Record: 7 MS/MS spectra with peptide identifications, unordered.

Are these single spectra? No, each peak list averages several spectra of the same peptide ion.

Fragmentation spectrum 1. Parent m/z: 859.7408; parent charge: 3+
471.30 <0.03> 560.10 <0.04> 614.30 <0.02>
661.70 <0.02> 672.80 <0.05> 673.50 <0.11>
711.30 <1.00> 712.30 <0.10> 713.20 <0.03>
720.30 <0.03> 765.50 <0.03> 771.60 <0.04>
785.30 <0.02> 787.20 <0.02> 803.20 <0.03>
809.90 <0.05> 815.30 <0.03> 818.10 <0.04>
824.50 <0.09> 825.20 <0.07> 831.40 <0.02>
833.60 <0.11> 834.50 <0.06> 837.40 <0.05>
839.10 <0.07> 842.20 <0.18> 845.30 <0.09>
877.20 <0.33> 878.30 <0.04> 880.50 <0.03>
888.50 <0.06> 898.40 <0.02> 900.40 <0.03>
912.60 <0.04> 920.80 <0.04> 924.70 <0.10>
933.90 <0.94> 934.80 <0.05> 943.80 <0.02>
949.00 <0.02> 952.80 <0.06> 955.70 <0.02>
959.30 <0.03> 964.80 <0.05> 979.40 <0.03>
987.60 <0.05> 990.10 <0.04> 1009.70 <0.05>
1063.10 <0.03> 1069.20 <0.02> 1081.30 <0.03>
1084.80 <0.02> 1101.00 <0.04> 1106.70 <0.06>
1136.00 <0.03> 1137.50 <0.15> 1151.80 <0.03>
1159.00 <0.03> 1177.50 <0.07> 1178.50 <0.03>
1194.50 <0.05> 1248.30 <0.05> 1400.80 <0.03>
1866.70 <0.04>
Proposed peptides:
- SC[Carbamidomethyl]VAAAIGSAAFAAQDDFIPYFER: 0.99
Ion assignments: 614.30 y(4); 711.30 y(5) +P; 824.50 y(6) +I; 1400.80 y(11); 809.90 y(13)^2 +FA; 845.30 y(14)^2 +A; 924.70 y(16)^2 +SA; 1009.70 y(18)^2 +IG; 673.50 b(7); 888.50 b(10) +GSA; 1106.70 b(12) +AF; 1177.50 b(13) +A; 877.20 b(18)^2; 933.90 b(19)^2 +I; 1137.50 b(22)^2 +PYF; 471.30 b(5)-18; 712.30 y(5) M+1; 1178.50 b(13) M+1

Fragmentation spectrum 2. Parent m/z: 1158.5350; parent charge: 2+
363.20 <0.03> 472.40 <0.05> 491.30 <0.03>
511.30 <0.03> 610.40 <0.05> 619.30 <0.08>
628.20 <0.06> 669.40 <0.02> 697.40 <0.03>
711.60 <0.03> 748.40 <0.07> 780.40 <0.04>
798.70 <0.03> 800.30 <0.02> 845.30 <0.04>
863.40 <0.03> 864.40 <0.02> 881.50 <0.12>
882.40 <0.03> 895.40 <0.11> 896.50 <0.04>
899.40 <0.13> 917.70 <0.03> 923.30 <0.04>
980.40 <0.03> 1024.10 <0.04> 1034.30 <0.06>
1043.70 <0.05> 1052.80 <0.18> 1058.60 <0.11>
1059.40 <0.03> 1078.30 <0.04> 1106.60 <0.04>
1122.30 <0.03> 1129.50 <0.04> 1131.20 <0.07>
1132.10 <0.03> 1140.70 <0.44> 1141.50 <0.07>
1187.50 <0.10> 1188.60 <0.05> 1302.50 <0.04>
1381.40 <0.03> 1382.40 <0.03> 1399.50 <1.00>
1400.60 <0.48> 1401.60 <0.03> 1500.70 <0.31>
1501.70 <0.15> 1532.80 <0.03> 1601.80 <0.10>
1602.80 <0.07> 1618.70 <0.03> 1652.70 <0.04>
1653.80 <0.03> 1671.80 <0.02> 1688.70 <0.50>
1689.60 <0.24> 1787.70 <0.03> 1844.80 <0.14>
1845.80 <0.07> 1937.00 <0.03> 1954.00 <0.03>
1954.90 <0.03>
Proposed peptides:
- LVGSDGVSTTPDEYFEQQSTR: 0.99
Ion assignments: 363.20 y(3) +STR; 491.30 y(4) +Q; 619.30 y(5) +Q; 748.40 y(6) +E; 895.40 y(7) +F; 1058.60 y(8) +Y; 1187.50 y(9) +E; 1302.50 y(10) +D; 1399.50 y(11) +P; 1500.70 y(12) +T; 1601.80 y(13) +T; 1688.70 y(14) +S; 1787.70 y(15) +V; 1844.80 y(16) +G; 980.40 y(17)^2 +D; 1024.10 y(18)^2 +S; 1052.80 y(19)^2 +G; 472.40 b(5); 628.20 b(7) +GV; 1129.50 b(12); 1954.00 b(18); 1671.80 y(14)-17; 511.30 b(6)-18; 610.40 b(7)-18; 697.40 b(8)-18; 899.40 b(10)-18; 1937.00 b(18)-17; 896.50 y(7) M+1; 1059.40 y(8) M+1; 1188.60 y(9) M+1; 1400.60 y(11) M+1; 1501.70 y(12) M+1; 1602.80 y(13) M+1; 1689.60 y(14) M+1; 1845.80 y(16) M+1; 1954.90 b(18) M+1

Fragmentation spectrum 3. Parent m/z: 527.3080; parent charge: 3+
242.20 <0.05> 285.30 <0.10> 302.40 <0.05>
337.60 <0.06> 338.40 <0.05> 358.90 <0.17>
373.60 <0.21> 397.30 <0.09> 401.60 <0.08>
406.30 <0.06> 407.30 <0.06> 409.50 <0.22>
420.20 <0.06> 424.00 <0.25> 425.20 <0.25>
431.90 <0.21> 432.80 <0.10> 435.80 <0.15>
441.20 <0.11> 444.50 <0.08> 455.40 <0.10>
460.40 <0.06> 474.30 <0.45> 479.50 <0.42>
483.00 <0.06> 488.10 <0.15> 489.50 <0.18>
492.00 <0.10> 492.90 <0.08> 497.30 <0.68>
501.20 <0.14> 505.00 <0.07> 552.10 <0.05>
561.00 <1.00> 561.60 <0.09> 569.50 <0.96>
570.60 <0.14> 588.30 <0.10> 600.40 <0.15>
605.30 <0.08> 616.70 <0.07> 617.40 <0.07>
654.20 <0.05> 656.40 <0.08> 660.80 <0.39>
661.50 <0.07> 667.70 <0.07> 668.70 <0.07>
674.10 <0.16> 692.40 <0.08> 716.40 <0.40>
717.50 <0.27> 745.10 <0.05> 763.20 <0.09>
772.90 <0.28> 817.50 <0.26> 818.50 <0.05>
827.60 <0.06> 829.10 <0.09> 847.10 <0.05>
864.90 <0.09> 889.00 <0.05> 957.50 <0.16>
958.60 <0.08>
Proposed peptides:
- QISLYSATFPLIVK: 0.99
Ion assignments: 569.50 y(5); 285.30 y(5)^2; 716.40 y(6) +F; 817.50 y(7) +T; 409.50 y(7)^2; 242.20 b(2) +QI; 605.30 b(5) +SLY; 692.40 b(6) +S; 763.20 b(7) +A; 479.50 y(9)-18^2; 561.00 y(10)-18^2; 660.80 y(12)-18^2; 588.30 b(5)-17; 497.30 b(9)-18^2; 570.60 y(5) M+1; 818.50 y(7) M+1

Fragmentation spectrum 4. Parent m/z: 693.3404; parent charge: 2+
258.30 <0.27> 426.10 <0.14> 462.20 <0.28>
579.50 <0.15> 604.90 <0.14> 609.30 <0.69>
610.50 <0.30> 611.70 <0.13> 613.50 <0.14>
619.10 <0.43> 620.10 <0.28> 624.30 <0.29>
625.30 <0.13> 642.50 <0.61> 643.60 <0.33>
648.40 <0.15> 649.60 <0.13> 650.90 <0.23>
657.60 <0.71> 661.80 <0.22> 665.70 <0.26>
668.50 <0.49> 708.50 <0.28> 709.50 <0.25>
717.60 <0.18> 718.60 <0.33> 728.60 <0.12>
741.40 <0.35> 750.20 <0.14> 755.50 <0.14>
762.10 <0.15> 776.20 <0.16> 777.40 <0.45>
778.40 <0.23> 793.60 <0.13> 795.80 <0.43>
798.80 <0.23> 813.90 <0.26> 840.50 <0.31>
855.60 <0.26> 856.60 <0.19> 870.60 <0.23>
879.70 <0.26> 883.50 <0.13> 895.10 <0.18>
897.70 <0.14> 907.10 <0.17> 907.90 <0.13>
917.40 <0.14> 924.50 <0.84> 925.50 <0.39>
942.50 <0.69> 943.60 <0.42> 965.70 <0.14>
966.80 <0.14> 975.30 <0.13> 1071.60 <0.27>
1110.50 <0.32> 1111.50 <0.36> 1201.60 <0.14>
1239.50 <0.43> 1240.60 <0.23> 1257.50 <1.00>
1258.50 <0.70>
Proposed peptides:
- KGEESFVFWEK: 0.99
Ion assignments: 462.20 y(3) +WEK; 609.30 y(4) +F; 708.50 y(5) +V; 942.50 y(7) +SF; 1071.60 y(8) +E; 1257.50 y(10) +GE; 777.40 b(7); 924.50 b(8) +F; 1110.50 b(9) +W; 1239.50 b(10) +E; 426.10 b(4)-18; 778.40 b(7) M+1; 925.50 b(8) M+1; 943.60 y(7) M+1; 1240.60 b(10) M+1; 1258.50 y(10) M+1

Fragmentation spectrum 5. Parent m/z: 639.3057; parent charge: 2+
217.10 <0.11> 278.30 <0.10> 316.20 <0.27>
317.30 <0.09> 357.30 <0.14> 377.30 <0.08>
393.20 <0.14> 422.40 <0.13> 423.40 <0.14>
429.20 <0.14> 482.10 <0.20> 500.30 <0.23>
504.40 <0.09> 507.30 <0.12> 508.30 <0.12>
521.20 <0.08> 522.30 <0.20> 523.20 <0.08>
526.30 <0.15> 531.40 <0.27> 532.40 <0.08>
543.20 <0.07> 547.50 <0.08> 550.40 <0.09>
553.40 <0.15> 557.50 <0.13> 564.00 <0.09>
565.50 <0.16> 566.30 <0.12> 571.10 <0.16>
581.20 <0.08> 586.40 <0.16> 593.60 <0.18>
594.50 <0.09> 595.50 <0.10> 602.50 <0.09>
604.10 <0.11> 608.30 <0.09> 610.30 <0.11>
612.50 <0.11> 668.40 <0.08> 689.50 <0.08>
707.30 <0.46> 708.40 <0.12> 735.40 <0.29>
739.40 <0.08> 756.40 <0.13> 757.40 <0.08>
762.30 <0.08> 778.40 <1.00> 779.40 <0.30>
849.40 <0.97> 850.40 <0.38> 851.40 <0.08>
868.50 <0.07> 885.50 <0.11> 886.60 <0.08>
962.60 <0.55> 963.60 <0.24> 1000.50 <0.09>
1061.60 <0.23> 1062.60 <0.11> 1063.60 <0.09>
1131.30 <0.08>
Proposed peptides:
- SEVLAANAEDMK: 0.99
Ion assignments: 278.30 y(2) +MK; 393.20 y(3) +D; 522.30 y(4) +E; 707.30 y(6) +NA; 778.40 y(7) +A; 849.40 y(8) +A; 962.60 y(9) +L; 1061.60 y(10) +V; 531.40 y(10)^2; 217.10 b(2) +SE; 316.20 b(3) +V; 429.20 b(4) +L; 500.30 b(5) +A; 756.40 b(8) +ANA; 885.50 b(9) +E; 1000.50 b(10) +D; 689.50 y(6)-18; 553.40 b(6)-18; 668.40 b(7)-17; 739.40 b(8)-17; 868.50 b(9)-17; 523.20 y(4) M+1; 708.40 y(6) M+1; 757.40 b(8) M+1; 779.40 y(7) M+1; 850.40 y(8) M+1; 886.60 b(9) M+1; 963.60 y(9) M+1; 1062.60 y(10) M+1

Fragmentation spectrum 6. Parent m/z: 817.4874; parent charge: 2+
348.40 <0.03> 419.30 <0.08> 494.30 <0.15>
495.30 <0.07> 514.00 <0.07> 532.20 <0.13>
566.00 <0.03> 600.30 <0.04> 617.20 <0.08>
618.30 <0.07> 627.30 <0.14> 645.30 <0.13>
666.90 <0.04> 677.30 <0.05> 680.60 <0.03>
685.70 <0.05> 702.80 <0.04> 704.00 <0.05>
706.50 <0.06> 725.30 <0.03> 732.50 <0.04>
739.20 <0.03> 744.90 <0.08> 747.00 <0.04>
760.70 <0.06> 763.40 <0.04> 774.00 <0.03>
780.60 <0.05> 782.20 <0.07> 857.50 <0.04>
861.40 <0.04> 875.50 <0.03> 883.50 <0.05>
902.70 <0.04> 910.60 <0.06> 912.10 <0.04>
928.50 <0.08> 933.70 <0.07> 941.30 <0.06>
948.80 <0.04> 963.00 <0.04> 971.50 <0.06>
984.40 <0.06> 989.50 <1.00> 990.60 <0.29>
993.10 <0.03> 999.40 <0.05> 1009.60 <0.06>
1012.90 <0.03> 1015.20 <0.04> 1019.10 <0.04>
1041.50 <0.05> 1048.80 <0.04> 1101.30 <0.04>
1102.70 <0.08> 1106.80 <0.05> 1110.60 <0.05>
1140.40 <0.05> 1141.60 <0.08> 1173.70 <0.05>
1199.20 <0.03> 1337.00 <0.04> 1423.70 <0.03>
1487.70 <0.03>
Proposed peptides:
- LPSYAIPSVIVPLHK: 0.99
Ion assignments: 494.30 y(4); 706.50 y(6) +IV; 989.50 y(9) +PSV; 1102.70 y(10) +I; 1173.70 y(11) +A; 532.20 b(5); 645.30 b(6) +I; 928.50 b(9) +PSV; 1041.50 b(10) +I; 875.50 y(8)-17; 971.50 y(9)-18; 627.30 b(6)-18; 990.60 y(9) M+1

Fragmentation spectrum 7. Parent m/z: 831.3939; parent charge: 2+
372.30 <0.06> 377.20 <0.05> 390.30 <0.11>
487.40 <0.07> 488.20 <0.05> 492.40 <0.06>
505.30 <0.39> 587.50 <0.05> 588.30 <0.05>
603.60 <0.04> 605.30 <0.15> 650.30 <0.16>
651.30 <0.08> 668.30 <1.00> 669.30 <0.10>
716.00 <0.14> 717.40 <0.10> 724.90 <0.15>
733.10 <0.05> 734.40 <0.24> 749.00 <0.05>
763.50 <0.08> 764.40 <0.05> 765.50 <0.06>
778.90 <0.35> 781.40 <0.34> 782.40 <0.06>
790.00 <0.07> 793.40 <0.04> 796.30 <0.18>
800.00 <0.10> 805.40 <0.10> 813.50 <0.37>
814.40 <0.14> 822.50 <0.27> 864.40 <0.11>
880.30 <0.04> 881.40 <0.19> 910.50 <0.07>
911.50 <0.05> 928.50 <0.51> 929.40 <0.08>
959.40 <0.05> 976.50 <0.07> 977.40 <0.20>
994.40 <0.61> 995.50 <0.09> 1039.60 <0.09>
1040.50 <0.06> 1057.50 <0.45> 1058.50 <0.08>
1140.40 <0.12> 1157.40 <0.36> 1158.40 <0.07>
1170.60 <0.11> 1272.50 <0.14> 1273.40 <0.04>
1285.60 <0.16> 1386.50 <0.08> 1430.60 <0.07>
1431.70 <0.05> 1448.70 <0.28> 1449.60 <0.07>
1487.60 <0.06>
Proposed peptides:
- NVYDIEFIYDNTR: 0.99
Ion assignments: 390.30 y(3) +NTR; 505.30 y(4) +D; 668.30 y(5) +Y; 781.40 y(6) +I; 928.50 y(7) +F; 1057.50 y(8) +E; 1170.60 y(9) +I; 1285.60 y(10) +D; 1448.70 y(11) +Y; 724.90 y(11)^2; 377.20 b(3) +NVY; 492.40 b(4) +D; 605.30 b(5) +I; 734.40 b(6) +E; 881.40 b(7) +F; 994.40 b(8) +I; 1157.40 b(9) +Y; 1272.50 b(10) +D; 1386.50 b(11) +N; 1487.60 b(12) +T; 372.30 y(3)-18; 650.30 y(5)-18; 763.50 y(6)-18; 910.50 y(7)-18; 1430.60 y(11)-18; 716.00 y(11)-18^2; 765.50 y(12)-18^2; 588.30 b(5)-17; 717.40 b(6)-17; 864.40 b(7)-17; 976.50 b(8)-18; 977.40 b(8)-17; 822.50 parent-18^2; 669.30 y(5) M+1; 782.40 y(6) M+1; 929.40 y(7) M+1; 995.50 b(8) M+1; 1058.50 y(8) M+1; 1158.40 b(9) M+1; 1273.40 b(10) M+1; 1449.60 y(11) M+1

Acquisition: The sample was taken from Schizosaccharomyces pombe. Peptide fragmentation: CID. Fragment m/z values are accurate only to about 0.5.